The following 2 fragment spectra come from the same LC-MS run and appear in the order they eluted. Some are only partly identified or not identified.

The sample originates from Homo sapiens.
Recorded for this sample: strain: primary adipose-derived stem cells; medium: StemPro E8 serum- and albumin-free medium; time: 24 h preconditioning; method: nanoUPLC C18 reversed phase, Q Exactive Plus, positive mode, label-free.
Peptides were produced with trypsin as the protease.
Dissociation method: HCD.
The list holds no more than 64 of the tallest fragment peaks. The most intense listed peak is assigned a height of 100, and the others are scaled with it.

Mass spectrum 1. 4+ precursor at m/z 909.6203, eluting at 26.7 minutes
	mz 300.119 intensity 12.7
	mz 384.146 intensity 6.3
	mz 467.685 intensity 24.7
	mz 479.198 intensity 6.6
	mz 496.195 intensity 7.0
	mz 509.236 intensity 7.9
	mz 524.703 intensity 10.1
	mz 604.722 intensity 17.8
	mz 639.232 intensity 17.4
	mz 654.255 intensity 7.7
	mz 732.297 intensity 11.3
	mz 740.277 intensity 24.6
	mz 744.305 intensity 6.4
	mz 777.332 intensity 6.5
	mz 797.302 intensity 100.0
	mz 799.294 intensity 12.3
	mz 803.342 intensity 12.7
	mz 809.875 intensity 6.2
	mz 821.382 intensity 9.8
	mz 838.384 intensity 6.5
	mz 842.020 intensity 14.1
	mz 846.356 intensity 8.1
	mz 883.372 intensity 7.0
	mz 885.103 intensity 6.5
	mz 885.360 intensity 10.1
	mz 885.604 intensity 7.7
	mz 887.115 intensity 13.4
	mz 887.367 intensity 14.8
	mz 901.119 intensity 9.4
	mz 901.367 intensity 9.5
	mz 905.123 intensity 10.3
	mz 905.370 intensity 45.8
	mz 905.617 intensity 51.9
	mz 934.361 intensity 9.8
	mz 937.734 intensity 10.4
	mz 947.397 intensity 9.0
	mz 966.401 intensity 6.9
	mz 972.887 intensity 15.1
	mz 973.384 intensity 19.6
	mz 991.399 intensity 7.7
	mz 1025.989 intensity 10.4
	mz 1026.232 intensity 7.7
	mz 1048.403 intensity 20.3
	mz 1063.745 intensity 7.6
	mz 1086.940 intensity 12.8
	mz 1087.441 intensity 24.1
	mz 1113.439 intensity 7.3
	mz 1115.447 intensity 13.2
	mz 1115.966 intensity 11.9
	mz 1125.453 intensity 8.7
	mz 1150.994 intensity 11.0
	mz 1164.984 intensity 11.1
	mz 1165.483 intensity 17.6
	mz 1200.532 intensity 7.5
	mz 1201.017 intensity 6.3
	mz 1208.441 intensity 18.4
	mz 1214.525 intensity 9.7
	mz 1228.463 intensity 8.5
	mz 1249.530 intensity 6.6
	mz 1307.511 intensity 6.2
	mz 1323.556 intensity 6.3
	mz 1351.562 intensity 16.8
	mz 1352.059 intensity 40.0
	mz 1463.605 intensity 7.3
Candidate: VYGKTC[+57.0215]EC[+57.0215]DDRRC[+57.0215]EDLDGVVC[+57.0215]GGHGTC[+57.0215]SC[+57.0215]GR
Conf.: 0.99
Other possibilities: nothing close
Precursor neutral mass: 3634.452 Da
Stretches of unproven order: V1-E7, C8-D9, R11-D15, L16-D17, S28-R31
Peak assignments: y8++ (467.685) | y4+ (479.198) | y9++ (496.195) | y10++ (524.703) | y11++ (604.722) | y5+ (639.232) | y12++ (654.255) | y14++ (732.297) | y6+ (740.277) | y7+ (797.302) | y21+++ (803.342) | b7+ (838.384) | y16++ (846.356) | b23+++ (901.367) | prec-H2O++++ (905.123) | prec-NH3++++ (905.370) | prec-NH3++++ 13C (905.617) | y8+ (934.361) | b15++ (972.887) | y9-H2O+ (973.384) | y9+ (991.399) | y10+ (1048.403) | b17++ (1086.940) | b17++ 13C (1087.441) | b9+ (1113.439) | b18++ (1115.447) | b19++ (1164.984) | b19++ 13C (1165.483) | y11+ (1208.441) | b20++ (1214.525) | b10+ (1228.463) | y12+ (1307.511) | b23++ (1351.562) | b23++ 13C (1352.059) | y14+ (1463.605)

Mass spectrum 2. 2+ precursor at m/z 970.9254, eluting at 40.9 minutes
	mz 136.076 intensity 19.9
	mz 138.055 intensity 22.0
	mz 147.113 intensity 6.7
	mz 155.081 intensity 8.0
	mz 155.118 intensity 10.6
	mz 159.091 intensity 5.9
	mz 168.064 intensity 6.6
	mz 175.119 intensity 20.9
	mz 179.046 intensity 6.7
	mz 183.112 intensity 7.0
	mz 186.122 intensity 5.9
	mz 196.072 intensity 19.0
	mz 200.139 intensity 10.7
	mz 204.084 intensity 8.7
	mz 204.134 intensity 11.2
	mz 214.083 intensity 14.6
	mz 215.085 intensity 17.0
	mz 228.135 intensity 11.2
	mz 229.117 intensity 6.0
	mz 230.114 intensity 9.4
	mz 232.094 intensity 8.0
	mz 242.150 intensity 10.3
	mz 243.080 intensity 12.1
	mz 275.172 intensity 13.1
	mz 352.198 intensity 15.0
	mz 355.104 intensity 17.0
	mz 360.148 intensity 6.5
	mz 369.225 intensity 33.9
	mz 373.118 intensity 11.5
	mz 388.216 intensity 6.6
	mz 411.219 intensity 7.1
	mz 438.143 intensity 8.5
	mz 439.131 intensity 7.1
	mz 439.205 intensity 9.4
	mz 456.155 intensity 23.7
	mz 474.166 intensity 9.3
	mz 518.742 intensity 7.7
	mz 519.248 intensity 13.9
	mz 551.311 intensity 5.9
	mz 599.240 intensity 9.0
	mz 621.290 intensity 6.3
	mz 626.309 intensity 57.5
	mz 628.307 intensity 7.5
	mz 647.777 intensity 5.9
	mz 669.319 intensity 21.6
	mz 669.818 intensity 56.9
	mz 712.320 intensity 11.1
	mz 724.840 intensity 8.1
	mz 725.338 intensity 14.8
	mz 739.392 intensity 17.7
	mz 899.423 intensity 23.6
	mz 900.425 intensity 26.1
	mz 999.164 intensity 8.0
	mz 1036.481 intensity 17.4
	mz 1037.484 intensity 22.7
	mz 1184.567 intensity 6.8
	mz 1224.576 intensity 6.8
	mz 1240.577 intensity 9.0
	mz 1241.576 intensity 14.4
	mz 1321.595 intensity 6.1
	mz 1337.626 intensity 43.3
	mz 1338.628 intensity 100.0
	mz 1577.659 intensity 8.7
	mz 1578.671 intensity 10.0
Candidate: C[+57.0215]VNTQ[+0.9840]PGFHC[+57.0215]LPC[+57.0215]PPR
Conf.: 0.40
Other possibilities: C[+57.0215]VN[+0.9840]TQPGFHC[+57.0215]LPC[+57.0215]PPR 0.40; C[+57.0215]VNTQPGFHC[+57.0215]LPC[+57.0215]PPR picked at isotope +1 0.05
Precursor neutral mass: 1939.836 Da
Peak assignments, assuming the first: y1+ (175.119) | y3-NH3+ (352.198) | y3+ (369.225) | y8++ (518.742) | internal PGFHC[+57.0215] (599.240) | y5+ (626.309) | y11++ (669.319) | internal PGFHC[+57.0215]L (712.320) | y6+ (739.392) | y7+ (899.423) | y7+ 13C (900.425) | y8+ (1036.481) | y10+ (1240.577) | y11+ (1337.626)